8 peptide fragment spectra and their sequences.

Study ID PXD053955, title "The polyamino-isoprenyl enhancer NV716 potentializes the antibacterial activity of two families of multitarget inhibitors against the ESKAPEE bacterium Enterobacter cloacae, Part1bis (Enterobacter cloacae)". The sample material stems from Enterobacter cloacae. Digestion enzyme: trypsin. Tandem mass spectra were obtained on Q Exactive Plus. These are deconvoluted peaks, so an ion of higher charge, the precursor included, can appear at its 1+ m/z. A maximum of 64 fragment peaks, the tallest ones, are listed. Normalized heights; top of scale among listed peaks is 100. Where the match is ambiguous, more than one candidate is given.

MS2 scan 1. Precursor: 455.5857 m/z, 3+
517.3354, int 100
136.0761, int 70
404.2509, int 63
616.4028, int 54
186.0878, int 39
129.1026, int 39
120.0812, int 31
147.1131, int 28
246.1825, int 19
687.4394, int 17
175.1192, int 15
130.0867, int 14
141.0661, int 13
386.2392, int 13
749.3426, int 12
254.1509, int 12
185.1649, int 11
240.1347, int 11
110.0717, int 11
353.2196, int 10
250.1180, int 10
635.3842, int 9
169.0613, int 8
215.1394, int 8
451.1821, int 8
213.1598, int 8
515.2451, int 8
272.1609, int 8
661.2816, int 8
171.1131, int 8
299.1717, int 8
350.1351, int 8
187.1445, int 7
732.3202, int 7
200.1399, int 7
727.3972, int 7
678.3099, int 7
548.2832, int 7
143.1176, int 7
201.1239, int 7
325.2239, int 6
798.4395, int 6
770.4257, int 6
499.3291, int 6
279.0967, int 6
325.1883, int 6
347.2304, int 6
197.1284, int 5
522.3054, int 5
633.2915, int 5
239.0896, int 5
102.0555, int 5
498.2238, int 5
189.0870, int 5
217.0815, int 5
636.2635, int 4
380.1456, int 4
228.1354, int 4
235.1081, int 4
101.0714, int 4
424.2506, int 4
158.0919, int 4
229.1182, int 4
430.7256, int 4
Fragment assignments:
ion	m/z
y1 +K	147.1131
y2 +V	246.1825
y3 +T	347.2304
y4 +G	404.2509
y5 +L	517.3354
y6 +V	616.4028
y7 +A	687.4394
b2 +AN	186.0878
b3 +I	299.1717
b5 +TD	515.2451
b6 +Y	678.3099
b7 +A	749.3426
y1-H2O	129.1026
y1-NH3	130.0867
y4-H2O	386.2392
y5-H2O	499.3291
b2-NH3	169.0613
b5-NH3	498.2238
b6-NH3	661.2816
b7-NH3	732.3202
a2	158.0919
int. AV-CO	143.1176
int. AV	171.1131
int. VL-CO	185.1649
int. IT-CO	187.1445
int. TD-CO	189.0870
int. IT-H2O	197.1284
int. NI-CO	200.1399
int. TV	201.1239
int. VL	213.1598
int. IT	215.1394
int. TD	217.0815
int. NI	228.1354
int. YA	235.1081
int. LGT-H2O	254.1509
int. LGT	272.1609
int. DY	279.0967
int. DYA	350.1351
int. TDY	380.1456
int. TDYA	451.1821
Imm-Y	136.0761
Match: ANITDYAVLGTVK (very high)
Matched intensity: 78%
Precursor neutral mass: 1363.735 Da
Residues the ladder does not order: A1-N2, T4-D5

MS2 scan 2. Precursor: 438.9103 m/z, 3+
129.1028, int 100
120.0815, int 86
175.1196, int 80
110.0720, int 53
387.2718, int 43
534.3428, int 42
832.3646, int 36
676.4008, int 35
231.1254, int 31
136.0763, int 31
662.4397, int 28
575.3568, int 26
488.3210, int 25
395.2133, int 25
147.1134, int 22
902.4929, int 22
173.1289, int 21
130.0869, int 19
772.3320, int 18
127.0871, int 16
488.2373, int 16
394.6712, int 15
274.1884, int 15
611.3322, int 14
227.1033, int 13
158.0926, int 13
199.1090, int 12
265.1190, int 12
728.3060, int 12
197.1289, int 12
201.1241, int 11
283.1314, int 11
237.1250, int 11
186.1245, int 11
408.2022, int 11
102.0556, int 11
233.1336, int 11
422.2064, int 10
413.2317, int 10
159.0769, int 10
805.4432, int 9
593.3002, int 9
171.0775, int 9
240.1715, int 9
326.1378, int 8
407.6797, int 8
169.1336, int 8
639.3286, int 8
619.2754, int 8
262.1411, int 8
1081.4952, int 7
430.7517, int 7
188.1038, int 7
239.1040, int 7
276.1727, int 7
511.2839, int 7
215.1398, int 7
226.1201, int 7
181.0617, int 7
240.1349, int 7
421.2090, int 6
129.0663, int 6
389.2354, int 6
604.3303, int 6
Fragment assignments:
ion	m/z
y1 +R	175.1196
y2 +V	274.1884
y3 +L	387.2718
y4 +T	488.3210
y5 +S	575.3568
y6 +T	676.4008
y7 +E	805.4432
y8 +P	902.4929
b2 +FK	276.1727
b3 +H	413.2317
b5 +PE	639.3286
y1-NH3	158.0926
a5	611.3322
Imm-E	102.0556
Imm-H	110.0720
Imm-F	120.0815
Match: FKHPETSTLVR (very high)
Matched intensity: 39%
Precursor neutral mass: 1313.709 Da
Residues the ladder does not order: F1-K2

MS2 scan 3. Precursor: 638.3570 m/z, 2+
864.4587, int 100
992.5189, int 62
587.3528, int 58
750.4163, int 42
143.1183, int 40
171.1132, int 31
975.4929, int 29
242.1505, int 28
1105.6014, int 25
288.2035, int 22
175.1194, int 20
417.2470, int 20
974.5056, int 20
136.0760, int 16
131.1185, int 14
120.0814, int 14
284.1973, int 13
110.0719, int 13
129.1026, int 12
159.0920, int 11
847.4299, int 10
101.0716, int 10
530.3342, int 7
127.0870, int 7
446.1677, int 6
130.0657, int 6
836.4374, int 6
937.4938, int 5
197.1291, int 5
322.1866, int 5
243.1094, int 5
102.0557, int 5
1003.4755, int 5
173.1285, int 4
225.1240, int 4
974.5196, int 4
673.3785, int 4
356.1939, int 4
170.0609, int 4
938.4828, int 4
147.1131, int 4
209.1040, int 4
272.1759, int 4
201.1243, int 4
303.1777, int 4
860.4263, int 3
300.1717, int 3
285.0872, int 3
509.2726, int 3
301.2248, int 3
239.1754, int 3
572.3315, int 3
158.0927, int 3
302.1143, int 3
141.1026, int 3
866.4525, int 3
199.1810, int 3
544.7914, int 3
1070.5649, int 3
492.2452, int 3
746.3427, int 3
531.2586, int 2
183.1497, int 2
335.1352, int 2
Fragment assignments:
ion	m/z
y1 +R	175.1194
y2 +L	288.2035
y3 +E	417.2470
y4 +I	530.3342
y5 +G	587.3528
y6 +Y	750.4163
y7 +N	864.4587
y8 +Q	992.5189
y9 +L	1105.6014
b2 +GI	171.1132
b3 +L	284.1973
y1-NH3	158.0927
y7-NH3	847.4299
y8-H2O	974.5056
y8-NH3	975.4929
y9-NH3^2	544.7914
b5-NH3	509.2726
a2	143.1183
int. LQ	242.1505
int. QN	243.1094
int. NYG	335.1352
int. LQN	356.1939
Imm-Q	101.0716
Imm-E	102.0557
Imm-Y	136.0760
Match: GILQNYGIELR (very high)
Matched intensity: 75%
Precursor neutral mass: 1274.699 Da
Residues the ladder does not order: G1-I2

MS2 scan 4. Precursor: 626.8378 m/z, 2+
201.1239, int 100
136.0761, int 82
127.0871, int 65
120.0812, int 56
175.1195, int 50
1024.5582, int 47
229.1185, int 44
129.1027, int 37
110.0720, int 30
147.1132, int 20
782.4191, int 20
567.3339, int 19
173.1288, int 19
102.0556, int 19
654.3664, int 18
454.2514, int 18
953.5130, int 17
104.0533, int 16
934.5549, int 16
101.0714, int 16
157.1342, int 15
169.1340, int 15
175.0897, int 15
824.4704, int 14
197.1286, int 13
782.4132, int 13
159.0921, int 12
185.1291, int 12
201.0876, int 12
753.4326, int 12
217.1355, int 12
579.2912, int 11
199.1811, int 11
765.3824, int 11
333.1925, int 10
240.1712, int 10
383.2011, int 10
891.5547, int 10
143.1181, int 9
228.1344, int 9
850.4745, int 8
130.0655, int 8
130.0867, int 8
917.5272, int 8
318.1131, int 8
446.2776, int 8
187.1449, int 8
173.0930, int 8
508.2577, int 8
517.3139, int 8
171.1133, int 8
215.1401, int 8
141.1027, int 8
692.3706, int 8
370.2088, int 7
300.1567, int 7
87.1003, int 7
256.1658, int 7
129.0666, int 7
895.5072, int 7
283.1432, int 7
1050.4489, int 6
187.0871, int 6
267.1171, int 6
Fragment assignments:
ion	m/z
y1 +K	147.1132
y2 +W	333.1925
y3 +L	446.2776
y4 +A	517.3139
y5 +H	654.3664
y6 +V	753.4326
y7 +A	824.4704
y8 +E	953.5130
y9 +A	1024.5582
b2 +DI	229.1185
b3 +A	300.1567
y1-H2O	129.1027
y1-NH3	130.0867
a2	201.1239
Imm-E	102.0556
Imm-H	110.0720
Imm-W	159.0921
Match: DIAEAVHALWK (very high)
Matched intensity: 37%
Precursor neutral mass: 1251.661 Da
Residues the ladder does not order: D1-I2

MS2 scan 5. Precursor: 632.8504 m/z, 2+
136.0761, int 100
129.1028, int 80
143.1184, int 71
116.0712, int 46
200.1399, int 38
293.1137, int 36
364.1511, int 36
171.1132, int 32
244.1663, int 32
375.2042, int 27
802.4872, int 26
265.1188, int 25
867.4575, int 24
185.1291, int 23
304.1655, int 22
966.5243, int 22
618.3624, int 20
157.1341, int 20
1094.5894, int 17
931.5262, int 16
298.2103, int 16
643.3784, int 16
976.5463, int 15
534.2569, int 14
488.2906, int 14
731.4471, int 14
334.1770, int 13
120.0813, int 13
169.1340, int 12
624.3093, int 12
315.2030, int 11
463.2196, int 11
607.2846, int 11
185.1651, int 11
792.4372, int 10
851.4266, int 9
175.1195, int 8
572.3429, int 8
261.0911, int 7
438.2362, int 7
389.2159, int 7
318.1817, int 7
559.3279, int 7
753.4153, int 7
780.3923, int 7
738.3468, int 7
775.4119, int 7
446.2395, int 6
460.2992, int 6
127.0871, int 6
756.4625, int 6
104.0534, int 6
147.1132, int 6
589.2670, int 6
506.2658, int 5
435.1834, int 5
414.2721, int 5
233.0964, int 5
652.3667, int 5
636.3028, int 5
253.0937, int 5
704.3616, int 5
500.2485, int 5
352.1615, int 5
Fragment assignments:
ion	m/z
y1 +P	116.0712
y2 +K	244.1663
y3 +A	315.2030
y4 +V	414.2721
y6 +GF	618.3624
y7 +I	731.4471
y8 +A	802.4872
y9 +E	931.5262
y10 +Y	1094.5894
b2 +AV	171.1132
b3 +Y	334.1770
b4 +E	463.2196
b5 +A	534.2569
b7 +IG	704.3616
b8 +F	851.4266
a2	143.1184
a5	506.2658
int. AI-CO	157.1341
int. AI	185.1291
int. AK	200.1399
int. YE-CO	265.1188
int. YE	293.1137
int. GFV	304.1655
int. IGF	318.1817
int. YEA	364.1511
int. GFVA	375.2042
int. AIGF	389.2159
Imm-F	120.0813
Imm-Y	136.0761
Match: AVYEAIGFVAKP (very high)
Matched intensity: 65%
Precursor neutral mass: 1263.686 Da
Residues the ladder does not order: A1-V2

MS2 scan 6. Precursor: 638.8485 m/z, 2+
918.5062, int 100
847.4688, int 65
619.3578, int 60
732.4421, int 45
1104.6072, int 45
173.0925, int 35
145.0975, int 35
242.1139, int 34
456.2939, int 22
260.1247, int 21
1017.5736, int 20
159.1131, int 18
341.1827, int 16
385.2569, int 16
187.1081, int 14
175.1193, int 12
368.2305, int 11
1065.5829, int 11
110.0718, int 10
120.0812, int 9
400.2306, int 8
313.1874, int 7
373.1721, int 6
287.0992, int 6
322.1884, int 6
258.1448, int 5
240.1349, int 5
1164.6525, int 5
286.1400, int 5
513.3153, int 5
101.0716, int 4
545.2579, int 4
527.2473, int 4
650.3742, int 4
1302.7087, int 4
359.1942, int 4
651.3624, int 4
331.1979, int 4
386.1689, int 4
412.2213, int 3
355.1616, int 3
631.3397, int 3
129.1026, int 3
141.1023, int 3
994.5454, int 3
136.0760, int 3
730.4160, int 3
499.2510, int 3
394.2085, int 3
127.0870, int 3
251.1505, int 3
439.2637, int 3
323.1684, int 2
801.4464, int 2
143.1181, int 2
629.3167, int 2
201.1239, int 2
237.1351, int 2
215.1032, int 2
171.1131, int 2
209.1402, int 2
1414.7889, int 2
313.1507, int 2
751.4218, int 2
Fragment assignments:
ion	m/z
y1 +R	175.1193
y3 +PI	385.2569
y4 +A	456.2939
y5 +Y	619.3578
y6 +I	732.4421
y7 +D	847.4688
y8 +A	918.5062
y9 +V	1017.5736
y10 +S	1104.6072
b2 +TA	173.0925
b3 +S	260.1247
b4 +V	359.1942
b6 +AD	545.2579
y3-NH3	368.2305
y4-NH3	439.2637
b3-H2O	242.1139
b4-H2O	341.1827
b5-H2O	412.2213
b6-H2O	527.2473
a2	145.0975
a4	331.1979
int. VA-CO	143.1181
int. SV-CO	159.1131
int. VA	171.1131
int. SV	187.1081
int. ASV-H2O	240.1349
int. ASV	258.1448
int. VAD	286.1400
int. SVAD	373.1721
Imm-Y	136.0760
Match: TASVADIYAPIR (very high)
Matched intensity: 82%
Precursor neutral mass: 1275.682 Da
Residues the ladder does not order: T1-A2, P10-I11

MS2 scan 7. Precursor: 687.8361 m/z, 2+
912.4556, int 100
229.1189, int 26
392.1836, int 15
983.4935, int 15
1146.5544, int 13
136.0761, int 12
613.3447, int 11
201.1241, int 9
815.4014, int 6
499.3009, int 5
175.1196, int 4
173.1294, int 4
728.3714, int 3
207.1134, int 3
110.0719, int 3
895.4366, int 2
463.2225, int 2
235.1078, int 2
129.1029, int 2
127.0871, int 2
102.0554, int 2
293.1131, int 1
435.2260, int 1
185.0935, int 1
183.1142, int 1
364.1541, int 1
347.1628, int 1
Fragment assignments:
ion	m/z
y1 +R	175.1196
y4 +PQV	499.3009
y5 +N	613.3447
y6 +D	728.3714
y7 +S	815.4014
y8 +P	912.4556
y9 +A	983.4935
y10 +Y	1146.5544
b2 +VE	229.1189
b3 +Y	392.1836
b4 +A	463.2225
y8-NH3	895.4366
a2	201.1241
a4	435.2260
int. PS	185.0935
int. YA-CO	207.1134
int. YA	235.1078
int. EY	293.1131
int. EYA	364.1541
Imm-E	102.0554
Imm-Y	136.0761
Match: VEYAPSDNPQVR (very high)
Matched intensity: 95%
Precursor neutral mass: 1373.658 Da
Residues the ladder does not order: V1-E2, P9-V11

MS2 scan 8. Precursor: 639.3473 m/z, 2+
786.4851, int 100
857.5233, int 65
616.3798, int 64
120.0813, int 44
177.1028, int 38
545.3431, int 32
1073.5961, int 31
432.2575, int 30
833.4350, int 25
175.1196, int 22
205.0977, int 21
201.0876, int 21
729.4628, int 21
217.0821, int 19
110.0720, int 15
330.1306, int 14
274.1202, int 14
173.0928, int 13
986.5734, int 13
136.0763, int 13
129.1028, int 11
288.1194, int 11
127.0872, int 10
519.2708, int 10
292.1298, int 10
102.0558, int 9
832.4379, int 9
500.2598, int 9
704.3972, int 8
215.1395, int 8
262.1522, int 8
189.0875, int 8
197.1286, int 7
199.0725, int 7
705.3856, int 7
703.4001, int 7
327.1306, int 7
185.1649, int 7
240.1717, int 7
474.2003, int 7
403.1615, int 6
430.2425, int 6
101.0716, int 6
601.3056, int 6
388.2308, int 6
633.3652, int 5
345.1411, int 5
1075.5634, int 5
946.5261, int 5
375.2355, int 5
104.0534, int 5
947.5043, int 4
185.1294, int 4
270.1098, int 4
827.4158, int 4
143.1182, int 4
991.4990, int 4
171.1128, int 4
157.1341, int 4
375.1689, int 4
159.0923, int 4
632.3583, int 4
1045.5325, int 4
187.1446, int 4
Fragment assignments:
ion	m/z
y1 +R	175.1196
y2 +S	262.1522
y3 +L	375.2355
y4 +G	432.2575
y5 +L	545.3431
y6 +A	616.3798
y7 +L	729.4628
y8 +G	786.4851
y9 +A	857.5233
y10 +E	986.5734
y11 +S	1073.5961
b2 +GF	205.0977
b3 +S	292.1298
b3-H2O	274.1202
b4-H2O	403.1615
b5-H2O	474.2003
a2	177.1028
int. GL-CO	143.1182
int. LA-CO	157.1341
int. GL	171.1128
int. EA-CO	173.0928
int. LA	185.1294
int. SE-CO	189.0875
int. SE-H2O	199.0725
int. EA	201.0876
int. SE	217.0821
int. SEA-H2O	270.1098
int. SEA	288.1194
int. SEAG	345.1411
Imm-E	102.0558
Imm-F	120.0813
Match: GFSEAGLALGLSR (very high)
Matched intensity: 72%
Precursor neutral mass: 1276.680 Da
Residues the ladder does not order: G1-F2